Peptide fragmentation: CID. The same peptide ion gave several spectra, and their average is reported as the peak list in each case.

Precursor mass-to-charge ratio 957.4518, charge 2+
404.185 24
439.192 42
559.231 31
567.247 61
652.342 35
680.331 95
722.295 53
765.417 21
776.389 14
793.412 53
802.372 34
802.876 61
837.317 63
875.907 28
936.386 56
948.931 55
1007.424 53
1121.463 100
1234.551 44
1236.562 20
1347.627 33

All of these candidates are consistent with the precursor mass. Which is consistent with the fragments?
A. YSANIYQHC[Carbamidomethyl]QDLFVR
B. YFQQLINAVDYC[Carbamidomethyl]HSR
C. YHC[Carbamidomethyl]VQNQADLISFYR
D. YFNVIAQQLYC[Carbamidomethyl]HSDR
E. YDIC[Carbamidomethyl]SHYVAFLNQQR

Chosen: B (YFQQLINAVDYC[Carbamidomethyl]HSR).

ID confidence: 0.99
Marked peaks: y4 = 559.23, y5 = 722.30, y6 = 837.32, y7 = 936.39, y8 = 1007.42, y9 = 1121.46, y10 = 1234.55, y11 = 1347.63, y13^2+ = 802.37, y14^2+ = 875.91, b3 = 439.19, b4 = 567.25, b5 = 680.33, b6 = 793.41, b6-17 = 776.39, a5 = 652.34, a6 = 765.42, precursor-17^2+ = 948.93, int. FQQ = 404.19, y13^2+ M+1 = 802.88